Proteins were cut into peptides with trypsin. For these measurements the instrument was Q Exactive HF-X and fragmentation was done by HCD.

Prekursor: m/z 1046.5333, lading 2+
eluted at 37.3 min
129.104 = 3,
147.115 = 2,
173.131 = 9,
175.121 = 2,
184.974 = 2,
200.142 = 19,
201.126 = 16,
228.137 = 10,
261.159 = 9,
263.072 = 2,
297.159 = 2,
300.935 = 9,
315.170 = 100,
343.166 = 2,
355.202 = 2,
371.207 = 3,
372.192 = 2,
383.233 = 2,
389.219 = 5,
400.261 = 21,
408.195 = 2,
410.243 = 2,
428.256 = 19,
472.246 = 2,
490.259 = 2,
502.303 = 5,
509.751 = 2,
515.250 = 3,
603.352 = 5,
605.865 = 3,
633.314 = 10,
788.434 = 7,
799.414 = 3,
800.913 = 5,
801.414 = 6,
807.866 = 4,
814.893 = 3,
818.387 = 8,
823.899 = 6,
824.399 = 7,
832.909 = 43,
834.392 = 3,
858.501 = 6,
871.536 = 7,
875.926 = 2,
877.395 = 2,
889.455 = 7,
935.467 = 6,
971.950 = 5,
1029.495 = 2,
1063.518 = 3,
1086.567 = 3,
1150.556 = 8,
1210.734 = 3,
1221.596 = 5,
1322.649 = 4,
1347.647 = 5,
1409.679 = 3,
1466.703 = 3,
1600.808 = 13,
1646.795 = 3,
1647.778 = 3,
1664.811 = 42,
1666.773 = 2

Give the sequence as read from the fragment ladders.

Charge 2+ and m/z 1046.5333 put the neutral mass of the precursor at 2091.052 Da.

y-ion series, C-terminus onward, starting at 19.018 (water plus a proton):
y1 147.115: +128.097 = K
y2 261.159: +114.044 = N
y3 389.219: +128.060 = Q
y4 502.303: +113.084 = L/I
y5 603.352: +101.049 = T
y7 788.434: +185.082 = a gap, perhaps A + N, or G + Q
y8 935.467: +147.033 = M(+15.99)
y9 1063.518: +128.051 = Q
y10 1150.556: +87.038 = S
y11 1221.596: +71.040 = A
y12 1322.649: +101.053 = T
y13 1409.679: +87.030 = S
y14 1466.703: +57.024 = G
y16 1664.811: +198.108 = a gap, perhaps P + T
From the final y ion to the full peptide (MH+): 427.25 = an unresolved gap

The b-ion series, read from the N-terminus, with a start of 1.007 (one proton):
b2 201.126: +200.119 = a gap, perhaps L/I + S, or T + V
b3 315.170: +114.044 = N
b4 428.256: +113.086 = L/I

That gives {200.119}NL{198.108}GSTASQM[Oxidation]{185.082}TLQNK; these steps do not settle the rest. Leu and Ile weigh the same, so both are written L.

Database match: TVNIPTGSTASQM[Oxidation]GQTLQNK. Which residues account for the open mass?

200.119 Da is TV, whose residues add up to 200.116.
198.108 Da is PT, whose residues add up to 198.100.
185.082 Da is GQ, whose residues add up to 185.080.
Its calculated mass is 2091.027 Da, and the precursor gives 2091.052.

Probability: 99%
Ions assigned: 129.10: y1-H2O, 147.12: y1, 173.13: a2, 200.14: internal NI-CO, 201.13: b2, 228.14: internal NI, 261.16: y2, 297.16: b3-H2O, 315.17: b3, 343.17: internal PTGS, 371.21: y3-H2O, 372.19: y3-NH3, 389.22: y3, 400.26: a4, 410.24: b4-H2O, 428.26: b4, 502.30: y4, 515.25: internal PTGSTA, 603.35: y5, 788.43: y7, 800.91: y16-CH4SO 2+, 801.41: y16-CH4SO 2+ isotope, 823.90: y16-H2O 2+, 824.40: y16-NH3 2+, 832.91: y16 2+, 889.46: y17 2+, 935.47: y8, 1063.52: y9, 1086.57: y10-CH4SO, 1150.56: y10, 1221.60: y11, 1322.65: y12, 1409.68: y13, 1466.70: y14, 1600.81: y16-CH4SO, 1646.80: y16-H2O, 1647.78: y16-NH3, 1664.81: y16